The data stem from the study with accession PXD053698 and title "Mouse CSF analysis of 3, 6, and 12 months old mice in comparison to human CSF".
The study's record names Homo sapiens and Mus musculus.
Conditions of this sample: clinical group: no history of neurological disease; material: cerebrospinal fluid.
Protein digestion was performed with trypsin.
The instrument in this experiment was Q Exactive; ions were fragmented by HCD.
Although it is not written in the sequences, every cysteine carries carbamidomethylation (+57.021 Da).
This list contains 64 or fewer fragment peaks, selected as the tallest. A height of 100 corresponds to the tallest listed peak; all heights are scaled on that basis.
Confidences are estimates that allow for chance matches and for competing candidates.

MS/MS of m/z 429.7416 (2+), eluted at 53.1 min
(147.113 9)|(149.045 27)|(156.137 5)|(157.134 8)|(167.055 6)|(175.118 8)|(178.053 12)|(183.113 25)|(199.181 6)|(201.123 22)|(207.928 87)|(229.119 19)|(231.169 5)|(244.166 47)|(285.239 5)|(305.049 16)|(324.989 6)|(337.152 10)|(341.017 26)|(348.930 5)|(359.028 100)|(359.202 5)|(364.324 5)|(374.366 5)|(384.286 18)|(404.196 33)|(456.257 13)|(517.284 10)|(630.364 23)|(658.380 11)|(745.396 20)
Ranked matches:
1) LDIICPK	secure
Mods: only the fixed ones; Monoisotopic mass: 857.4681 Da; Matched intensity: 30%; Cleavages seen: 6 of 6; Order not fixed by the main ion series: none
Marked peaks: 147.113 y1+; 201.123 a2+; 229.119 b2+; 244.166 y2+; 404.196 y3+; 517.284 y4+; 630.364 y5+; 745.396 y6+